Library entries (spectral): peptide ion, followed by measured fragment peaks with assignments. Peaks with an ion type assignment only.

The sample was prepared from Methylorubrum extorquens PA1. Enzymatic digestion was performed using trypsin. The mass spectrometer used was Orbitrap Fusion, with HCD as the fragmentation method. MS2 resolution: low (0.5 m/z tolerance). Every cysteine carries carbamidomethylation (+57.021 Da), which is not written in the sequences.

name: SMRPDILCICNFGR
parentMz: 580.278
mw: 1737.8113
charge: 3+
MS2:
1) 201.12	117 <b2-H2O>
2) 407.28	101 <b7^2>
3) 487.41	115 <b8^2>
4) 493.34	262 <y4>
5) 587.33	256 <b5>
6) 588.30	105 <b5+i>
7) 653.35	999 <y5>
8) 654.32	166 <y5+i>
9) 700.42	704 <b6>
10) 701.46	112 <b6+i>
11) 766.58	271 <y6>
12) 767.43	85 <y6+i>
13) 813.61	330 <b7>
14) 814.61	66 <b7+i>
15) 926.57	284 <y7>
16) 973.67	137 <b8>
17) 974.57	64 <b8+i>
$$$$
ID confidence: high, 99%

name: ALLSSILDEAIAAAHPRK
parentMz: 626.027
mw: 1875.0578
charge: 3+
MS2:
1) 129.15	140 <y1-H2O>
2) 157.01	793 <a2>
3) 185.12	711 <b2>
4) 298.16	175 <b3>
5) 383.35	108 <y3-NH3>
6) 400.46	154 <y3>
7) 472.28	97 <b5>
8) 537.44	309 <y4>
9) 608.45	103 <y5>
10) 646.68	839 <y12^2>
11) 679.41	163 <y6>
12) 746.69	402 <y14^2>
13) 750.53	390 <y7>
14) 795.41	95 <b8-H2O>
15) 846.91	999 <y16^2>
16) 863.76	164 <y8>
17) 903.36	172 <y17^2>
18) 934.70	120 <y9>
$$$$
ID confidence: high, 99%

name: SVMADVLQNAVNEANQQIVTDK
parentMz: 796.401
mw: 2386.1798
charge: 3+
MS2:
1) 147.22	374 <y1>
2) 159.02	999 <a2>
3) 187.18	255 <b2>
4) 244.22	131 <y2-H2O>
5) 262.18	359 <y2>
6) 318.07	481 <b3>
7) 363.18	670 <y3>
8) 389.27	214 <b4>
9) 462.33	473 <y4>
10) 486.40	255 <b5-H2O>
11) 504.34	263 <b5>
12) 603.50	397 <b6>
13) 703.60	114 <y6>
14) 827.48	191 <b8-NH3 or y15-H2O^2>
15) 831.68	175 <y7>
16) 832.67	103 <y7+i>
17) 942.62	136 <y17^2>
18) 945.81	369 <y8>
19) 958.61	196 <b9>
20) 1016.74	418 <y9>
21) 1259.77	141 <y11>
$$$$
ID confidence: high, 99%

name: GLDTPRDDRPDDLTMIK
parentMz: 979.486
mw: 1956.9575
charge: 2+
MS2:
1) 373.33	58 <y3-H2O>
2) 605.59	113 <y5>
3) 606.55	39 <y5+i>
4) 677.65	163 <b12^2>
5) 720.61	135 <y6>
6) 755.53	129 <b7>
7) 837.26	551 <y14^2>
8) 842.53	36 <a8>
9) 870.60	116 <b8>
10) 871.49	51 <b8+i>
11) 906.89	115 <b16^2>
12) 932.67	44 <y8>
13) 970.84	999 <precursor-H2O^2>
14) 1088.66	132 <y9>
15) 1089.74	57 <y9+i>
16) 1203.82	72 <y10>
17) 1238.75	67 <b11>
18) 1353.74	55 <b12>
19) 1354.73	43 <b12+i>
$$$$
ID confidence: high, 99%

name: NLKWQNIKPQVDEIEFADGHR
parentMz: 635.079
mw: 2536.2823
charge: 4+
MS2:
1) 120.13	551 <immonium F>
2) 200.13	211 <a2>
3) 278.42	224 <y5^2>
4) 369.22	657 <y3>
5) 450.95	245 <b11^3>
6) 484.25	893 <y4>
7) 485.34	264 <y4+i>
8) 555.44	455 <y5>
9) 670.50	235 <b5>
10) 702.62	643 <y6>
11) 703.63	307 <y6+i>
12) 733.02	488 <b12^2>
13) 771.08	213 <y19^3>
14) 797.82	999 <b13^2>
15) 831.54	552 <y7>
16) 897.82	256 <b7>
$$$$
ID confidence: high, 99%